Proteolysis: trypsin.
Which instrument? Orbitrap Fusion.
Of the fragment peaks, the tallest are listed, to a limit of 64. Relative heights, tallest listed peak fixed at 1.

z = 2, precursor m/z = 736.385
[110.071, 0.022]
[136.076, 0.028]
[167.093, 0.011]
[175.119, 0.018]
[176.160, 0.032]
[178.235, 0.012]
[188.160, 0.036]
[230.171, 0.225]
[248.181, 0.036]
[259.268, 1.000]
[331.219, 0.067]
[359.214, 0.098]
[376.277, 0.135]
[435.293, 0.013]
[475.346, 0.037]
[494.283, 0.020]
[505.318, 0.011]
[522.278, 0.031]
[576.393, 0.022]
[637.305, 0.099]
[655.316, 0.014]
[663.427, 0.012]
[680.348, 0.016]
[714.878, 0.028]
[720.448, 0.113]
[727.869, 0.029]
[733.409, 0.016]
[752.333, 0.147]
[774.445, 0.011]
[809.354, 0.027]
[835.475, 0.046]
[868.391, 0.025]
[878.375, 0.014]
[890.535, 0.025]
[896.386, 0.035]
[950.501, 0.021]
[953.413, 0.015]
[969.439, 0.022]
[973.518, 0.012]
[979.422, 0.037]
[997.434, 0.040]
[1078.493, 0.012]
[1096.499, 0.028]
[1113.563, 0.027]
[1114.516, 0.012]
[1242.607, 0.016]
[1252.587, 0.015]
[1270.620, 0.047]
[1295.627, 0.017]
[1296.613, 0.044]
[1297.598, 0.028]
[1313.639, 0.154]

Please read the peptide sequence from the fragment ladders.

Since the precursor at m/z 736.385 has charge 2+, its neutral mass is 1470.755 Da.

Start at 19.018 (water plus a proton) and follow the y series from the C-terminus:
y1 376.277: +357.259 = K(+229.16)
y2 475.346: +99.069 = V
y3 576.393: +101.047 = T
y4 663.427: +87.034 = S
y5 720.448: +57.021 = G
y6 835.475: +115.027 = D
y7 950.501: +115.026 = D
y8 1113.563: +163.062 = Y
From the last y ion up to MH+: 358.20 = E with the terminal +229.16

Reading from the N-terminal end, the b series starts at a proton (1.007):
b1 359.214: +358.207 = E with the terminal +229.16
b2 522.278: +163.064 = Y
b3 637.305: +115.027 = D
b4 752.333: +115.028 = D
b5 809.354: +57.021 = G
b6 896.386: +87.032 = S
b7 997.434: +101.048 = T
b8 1096.499: +99.065 = V
The gap from the last b ion to the whole peptide (MH+, less water) is 357.25, which corresponds to K(+229.16)

Matched to (tmt)-EYDDGSTVK(tmt), 1470.761 Da calc.

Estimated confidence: very strong
Fragment matches: 230.171 whole tag, 752.333 b4, 376.277 y1, 720.448 y5, 637.305 b3, 359.214 b1, 331.219 a1, 835.475 y6, 997.434 b7, 475.346 y2, 979.422 b7-H2O, 896.386 b6, 522.278 b2, 1096.499 b8, 136.076 Imm-Y, 809.354 b5, 1113.563 y8, 868.391 a6, 576.393 y3, 969.439 a7, 950.501 y7, 494.283 a2, 878.375 b6-H2O, 663.427 y4, 1078.493 b8-H2O